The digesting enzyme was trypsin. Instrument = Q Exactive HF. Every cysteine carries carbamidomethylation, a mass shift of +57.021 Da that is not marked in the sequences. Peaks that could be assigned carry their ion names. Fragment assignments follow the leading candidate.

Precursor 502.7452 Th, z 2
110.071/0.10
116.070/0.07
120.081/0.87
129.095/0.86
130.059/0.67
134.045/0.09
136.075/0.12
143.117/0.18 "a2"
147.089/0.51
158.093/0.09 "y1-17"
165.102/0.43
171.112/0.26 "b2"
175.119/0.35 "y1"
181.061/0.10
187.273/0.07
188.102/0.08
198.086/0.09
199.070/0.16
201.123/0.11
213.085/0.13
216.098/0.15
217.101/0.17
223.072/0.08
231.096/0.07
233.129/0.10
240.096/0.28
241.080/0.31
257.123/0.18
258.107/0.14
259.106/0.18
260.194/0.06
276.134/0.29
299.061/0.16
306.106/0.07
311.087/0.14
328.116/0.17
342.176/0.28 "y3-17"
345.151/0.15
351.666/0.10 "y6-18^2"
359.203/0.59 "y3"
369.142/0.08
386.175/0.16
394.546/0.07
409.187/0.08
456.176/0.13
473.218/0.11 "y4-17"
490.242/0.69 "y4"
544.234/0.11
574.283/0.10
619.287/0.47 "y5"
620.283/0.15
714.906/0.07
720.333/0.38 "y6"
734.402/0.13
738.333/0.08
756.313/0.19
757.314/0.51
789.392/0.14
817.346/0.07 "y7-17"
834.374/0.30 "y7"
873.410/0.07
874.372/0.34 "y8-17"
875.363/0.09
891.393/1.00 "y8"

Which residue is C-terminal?
That is arginine (R).

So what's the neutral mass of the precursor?
It comes to 1003.476 Da, via (m/z − 1.00728) × 2.

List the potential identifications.
IGNTEMPSR - very high

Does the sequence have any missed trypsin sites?
Zero.